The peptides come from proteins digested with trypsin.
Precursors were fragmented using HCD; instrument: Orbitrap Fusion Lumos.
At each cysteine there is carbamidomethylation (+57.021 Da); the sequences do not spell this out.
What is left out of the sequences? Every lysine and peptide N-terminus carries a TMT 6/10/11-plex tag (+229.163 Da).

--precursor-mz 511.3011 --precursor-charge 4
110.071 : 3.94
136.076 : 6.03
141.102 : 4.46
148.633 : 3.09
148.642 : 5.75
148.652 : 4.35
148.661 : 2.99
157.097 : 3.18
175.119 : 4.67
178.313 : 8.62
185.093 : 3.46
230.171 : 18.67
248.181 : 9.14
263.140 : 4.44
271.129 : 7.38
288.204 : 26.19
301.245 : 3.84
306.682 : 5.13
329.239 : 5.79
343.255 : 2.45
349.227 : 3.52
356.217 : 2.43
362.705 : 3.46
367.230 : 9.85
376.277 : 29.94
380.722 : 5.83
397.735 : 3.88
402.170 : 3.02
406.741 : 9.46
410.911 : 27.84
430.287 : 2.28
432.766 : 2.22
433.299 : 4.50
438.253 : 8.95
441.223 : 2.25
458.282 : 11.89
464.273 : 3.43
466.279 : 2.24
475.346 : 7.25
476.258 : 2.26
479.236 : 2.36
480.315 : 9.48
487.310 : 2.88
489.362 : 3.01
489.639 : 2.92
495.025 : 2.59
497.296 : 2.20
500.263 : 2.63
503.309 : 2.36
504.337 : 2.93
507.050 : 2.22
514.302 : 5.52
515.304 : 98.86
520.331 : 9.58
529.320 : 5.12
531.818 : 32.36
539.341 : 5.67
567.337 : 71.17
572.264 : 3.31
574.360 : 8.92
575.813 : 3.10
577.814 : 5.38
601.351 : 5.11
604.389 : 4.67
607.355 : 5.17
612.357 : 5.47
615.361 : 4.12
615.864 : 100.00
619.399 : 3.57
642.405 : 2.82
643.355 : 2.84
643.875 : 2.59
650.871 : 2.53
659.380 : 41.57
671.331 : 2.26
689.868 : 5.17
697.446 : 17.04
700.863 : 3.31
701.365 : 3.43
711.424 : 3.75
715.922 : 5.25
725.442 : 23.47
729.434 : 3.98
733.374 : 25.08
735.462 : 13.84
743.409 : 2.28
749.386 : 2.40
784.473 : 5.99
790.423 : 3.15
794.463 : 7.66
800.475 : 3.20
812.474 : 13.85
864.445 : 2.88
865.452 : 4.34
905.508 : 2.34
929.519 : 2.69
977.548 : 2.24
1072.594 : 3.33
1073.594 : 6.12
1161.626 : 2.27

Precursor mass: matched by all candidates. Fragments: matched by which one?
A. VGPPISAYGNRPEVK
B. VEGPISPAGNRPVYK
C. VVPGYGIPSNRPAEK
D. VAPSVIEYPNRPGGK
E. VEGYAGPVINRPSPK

B (VEGPISPAGNRPVYK).

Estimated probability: 99%
Fragment assignments:
- y1 +K, 376.277
- y2 +Y, 539.341
- y4 +PV, 735.462
- y6^2 +NR, 503.309
- y7^2 +G, 531.818
- y8^2 +A, 567.337
- y9^2 +P, 615.864
- y9^3, 410.911
- y10^2 +S, 659.380
- y11^2 +I, 715.922
- b1 +V, 329.239
- b2 +E, 458.282
- b3 +G, 515.304
- b4 +P, 612.357
- b5 +I, 725.442
- b6 +S, 812.474
- y9-NH3^2, 607.355
- y10-NH3^2, 650.871
- b3-H2O, 497.296
- b6-H2O, 794.463
- a1, 301.245
- a2, 430.287
- a3, 487.310
- a5, 697.446
- precursor-NH3^4, 507.050
- SP-CO internal, 157.097
- SP internal, 185.093
- VY internal, 263.140
- imm Y, 136.076
- whole tag, 230.171